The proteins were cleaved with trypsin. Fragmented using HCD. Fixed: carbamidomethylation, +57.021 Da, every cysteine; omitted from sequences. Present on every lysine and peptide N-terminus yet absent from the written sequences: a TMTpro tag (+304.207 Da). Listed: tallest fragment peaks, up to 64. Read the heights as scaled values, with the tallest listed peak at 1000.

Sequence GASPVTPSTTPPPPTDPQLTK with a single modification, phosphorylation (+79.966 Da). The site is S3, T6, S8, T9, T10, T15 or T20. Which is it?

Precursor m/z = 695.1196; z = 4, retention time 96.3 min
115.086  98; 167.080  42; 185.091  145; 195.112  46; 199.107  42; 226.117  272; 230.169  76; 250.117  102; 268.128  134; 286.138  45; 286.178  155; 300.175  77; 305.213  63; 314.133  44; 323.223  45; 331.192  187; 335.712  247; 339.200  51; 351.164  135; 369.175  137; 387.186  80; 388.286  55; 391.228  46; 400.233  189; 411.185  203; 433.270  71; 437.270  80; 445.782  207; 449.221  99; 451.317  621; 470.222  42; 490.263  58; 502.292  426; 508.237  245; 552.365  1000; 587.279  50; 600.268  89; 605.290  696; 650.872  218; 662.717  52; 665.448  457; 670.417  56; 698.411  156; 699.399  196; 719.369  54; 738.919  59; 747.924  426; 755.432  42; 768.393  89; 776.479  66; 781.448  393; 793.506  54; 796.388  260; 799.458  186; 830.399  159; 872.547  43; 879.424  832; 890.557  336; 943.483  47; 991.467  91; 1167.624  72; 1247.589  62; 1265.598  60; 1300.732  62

The modification sits at S3, so the peptide is GAS[+79.9663]PVTPSTTPPPPTDPQLTK. Placement on S3 fits b3+ at 600.268 and b5+ at 796.388; placement on T6 does not. The signal assigned to b3+ at 600.268 and b5+ at 796.388 is compatible with S3 and not with S8. S3, not T9, is consistent with b3+ at 600.268 and b5+ at 796.388.

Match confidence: 0.99
Fragment ions:
552.365,y2+
879.424,b6-H2O+
605.290,int(PPPPTD)
451.317,y1+
665.448,y3+
747.924,y11++
502.292,b3-H3PO4+
890.557,y5+
226.117,int(PQ)
796.388,b5+
508.237,int(PPPTD)
650.872,y9++
445.782,y5++
411.185,int(PPTD)
699.399,y10++
799.458,b6-H3PO4+
698.411,b5-H3PO4+
185.091,int(PS)
268.128,int(TPS-H2O)
768.393,a5+
600.268,b3+
387.186,int(TPST)
437.270,y5-NH3++
433.270,b2+
776.479,y4-NH3+
305.213,intact tag
1300.732,y9+
1265.598,b10-H2O+
738.919,y11-H2O++
490.263,int(PPPPT)
793.506,y4+
339.200,int(PQL)
195.112,int(PP)
286.138,int(TPS)
314.133,int(PTD)
872.547,y5-H2O+
167.080,int(PS-H2O)
199.107,int(TP)